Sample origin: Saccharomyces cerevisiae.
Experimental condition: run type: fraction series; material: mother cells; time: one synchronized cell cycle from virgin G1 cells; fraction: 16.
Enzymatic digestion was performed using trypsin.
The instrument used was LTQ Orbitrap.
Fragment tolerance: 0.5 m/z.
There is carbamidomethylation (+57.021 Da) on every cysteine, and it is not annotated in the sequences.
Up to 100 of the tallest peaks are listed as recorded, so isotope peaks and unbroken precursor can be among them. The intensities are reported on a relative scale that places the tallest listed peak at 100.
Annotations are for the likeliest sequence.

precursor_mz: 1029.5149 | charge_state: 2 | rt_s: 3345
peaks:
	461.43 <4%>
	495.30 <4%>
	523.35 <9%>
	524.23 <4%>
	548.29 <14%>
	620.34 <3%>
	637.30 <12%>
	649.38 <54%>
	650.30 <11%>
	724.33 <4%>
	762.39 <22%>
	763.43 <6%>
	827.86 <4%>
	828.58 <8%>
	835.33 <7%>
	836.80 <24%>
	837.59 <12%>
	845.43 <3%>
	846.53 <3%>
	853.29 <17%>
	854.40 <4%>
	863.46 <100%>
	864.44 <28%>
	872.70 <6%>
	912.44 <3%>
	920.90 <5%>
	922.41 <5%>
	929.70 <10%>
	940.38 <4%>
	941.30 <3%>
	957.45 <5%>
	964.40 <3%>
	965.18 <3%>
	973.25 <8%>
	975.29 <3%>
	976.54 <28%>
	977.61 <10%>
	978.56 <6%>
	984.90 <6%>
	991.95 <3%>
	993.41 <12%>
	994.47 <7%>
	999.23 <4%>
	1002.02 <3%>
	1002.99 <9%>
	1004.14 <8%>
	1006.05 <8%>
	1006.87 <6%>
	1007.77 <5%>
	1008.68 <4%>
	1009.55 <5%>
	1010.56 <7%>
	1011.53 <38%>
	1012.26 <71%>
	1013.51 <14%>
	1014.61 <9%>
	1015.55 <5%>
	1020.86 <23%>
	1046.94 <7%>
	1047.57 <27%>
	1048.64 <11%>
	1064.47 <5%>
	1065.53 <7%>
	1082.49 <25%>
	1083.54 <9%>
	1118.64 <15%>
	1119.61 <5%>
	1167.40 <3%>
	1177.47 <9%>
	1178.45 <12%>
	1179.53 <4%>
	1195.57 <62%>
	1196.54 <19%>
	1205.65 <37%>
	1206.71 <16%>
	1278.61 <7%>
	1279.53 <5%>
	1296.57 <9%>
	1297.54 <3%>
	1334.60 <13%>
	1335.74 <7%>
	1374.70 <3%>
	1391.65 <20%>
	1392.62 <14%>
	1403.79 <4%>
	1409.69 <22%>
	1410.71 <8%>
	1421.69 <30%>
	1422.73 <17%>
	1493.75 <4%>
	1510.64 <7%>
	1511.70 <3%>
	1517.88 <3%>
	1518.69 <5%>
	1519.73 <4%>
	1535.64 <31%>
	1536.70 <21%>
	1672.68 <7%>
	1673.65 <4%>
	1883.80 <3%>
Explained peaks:
y5 548.29
y6 +T 649.38
y7 +I 762.39
y8 +T 863.46
y9 +I 976.54
y10 +A 1047.57
y11 +A 1118.64
y12 +S 1205.65
y13 +E 1334.60
y14 +S 1421.69
y15 +N 1535.64
y16++ +H 836.80
y18++ +NA 929.70
b5 523.35
b6 +N 637.30
b7 +S 724.33
b8 +E 853.29
b9 +S 940.38
b10 +A 1011.53
b11 +A 1082.49
b12 +I 1195.57
b13 +T 1296.57
b14 +I 1409.69
b15 +T 1510.64
b19 1883.80
y8-H2O 845.43
y14-H2O 1403.79
y15-NH3 1518.69
b6-NH3 620.34
b8-H2O 835.33
b9-H2O 922.41
b10-H2O 993.41
b11-H2O 1064.47
b11-NH3 1065.53
b12-H2O 1177.47
b12-NH3 1178.45
b13-H2O 1278.61
b14-H2O 1391.65
b15-NH3 1493.75
a5 495.30
a9 912.44
b5 isotope 524.23
y6 isotope 650.30
y7 isotope 763.43
b8 isotope 854.40
y8 isotope 864.44
y9 isotope 977.61
y10 isotope 1048.64
b11 isotope 1083.54
y11 isotope 1119.61
b12-NH3 isotope 1179.53
b12 isotope 1196.54
y12 isotope 1206.71
b13 isotope 1297.54
y13 isotope 1335.74
b14-H2O isotope 1392.62
b14 isotope 1410.71
y14 isotope 1422.73
b15 isotope 1511.70
y15-NH3 isotope 1519.73
y15 isotope 1536.70
Leading candidate: ISNAHNSESAAITITSTNAR
Confidence in the match: 99%
Modifications: none | Elemental formula: C83H140N28O33 | Calculated mass: 2057.0138 Da | Mass error: +0.7 ppm | Share of listed intensity explained: 76% | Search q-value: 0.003 | Protein's organism: Saccharomyces cerevisiae | Order taken from the database: I1-S2, N3-A4, S16-A19